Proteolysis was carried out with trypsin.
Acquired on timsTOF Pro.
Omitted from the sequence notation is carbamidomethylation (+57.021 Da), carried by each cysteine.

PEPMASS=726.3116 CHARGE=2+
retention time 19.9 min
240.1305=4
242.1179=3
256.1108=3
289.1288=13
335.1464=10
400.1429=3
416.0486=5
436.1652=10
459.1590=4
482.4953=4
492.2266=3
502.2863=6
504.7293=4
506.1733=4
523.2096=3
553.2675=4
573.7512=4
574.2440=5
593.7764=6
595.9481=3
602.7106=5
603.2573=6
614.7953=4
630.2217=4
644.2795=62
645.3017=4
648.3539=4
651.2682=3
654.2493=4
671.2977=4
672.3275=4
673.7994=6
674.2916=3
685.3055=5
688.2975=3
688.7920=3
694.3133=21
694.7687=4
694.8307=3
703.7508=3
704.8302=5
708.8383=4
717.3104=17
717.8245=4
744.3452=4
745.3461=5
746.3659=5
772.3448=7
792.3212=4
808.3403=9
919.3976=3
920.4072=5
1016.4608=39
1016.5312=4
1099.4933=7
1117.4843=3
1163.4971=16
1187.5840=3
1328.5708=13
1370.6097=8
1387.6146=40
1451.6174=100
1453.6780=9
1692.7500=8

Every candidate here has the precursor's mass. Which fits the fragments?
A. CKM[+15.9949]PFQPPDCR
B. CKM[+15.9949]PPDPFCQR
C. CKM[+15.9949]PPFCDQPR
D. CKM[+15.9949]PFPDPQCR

Final answer: A, CKM[+15.9949]PFQPPDCR. The counts of b and y ions that match are 10 for A, 5 for B, 5 for C and 8 for D.

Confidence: 99%
Ion assignments: 289.1288 [b2] | 335.1464 [y2] | 436.1652 [b3] | 644.2795 [y5] | 694.3133 [precursor-CH4SO++] | 717.3104 [precursor-H2O++] | 744.3452 [b6-CH4SO] | 772.3448 [y6] | 808.3403 [b6] | 919.3976 [y7] | 1016.4608 [y8] | 1099.4933 [y9-CH4SO] | 1117.4843 [b9] | 1163.4971 [y9] | 1451.6174 [precursor]